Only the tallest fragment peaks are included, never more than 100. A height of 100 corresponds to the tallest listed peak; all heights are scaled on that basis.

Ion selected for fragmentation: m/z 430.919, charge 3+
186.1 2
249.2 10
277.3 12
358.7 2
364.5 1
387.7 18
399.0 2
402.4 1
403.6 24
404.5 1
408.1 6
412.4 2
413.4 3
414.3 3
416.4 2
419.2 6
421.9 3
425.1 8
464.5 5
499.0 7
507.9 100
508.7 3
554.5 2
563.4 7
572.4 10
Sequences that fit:
1) FESLVADLIKR, very strong
Intensity explained: 60%
Backbone bonds with an ion: 5 of 10
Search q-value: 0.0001
Stretches of unproven order: A6-R11
Fragment matches: 249.2 = a2+; 277.3 = b2+; 358.7 = y6++; 408.1 = y7++; 464.5 = y8++; 507.9 = y9++; 572.4 = y10++

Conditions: The sample material stems from Bemisia tabaci. Conditions of this sample: material: whole adult insects; medium: cotton seedlings. The protease here was trypsin. Instrument of acquisition: LTQ Orbitrap Velos. Expect fragment mass errors of up to 0.5 m/z.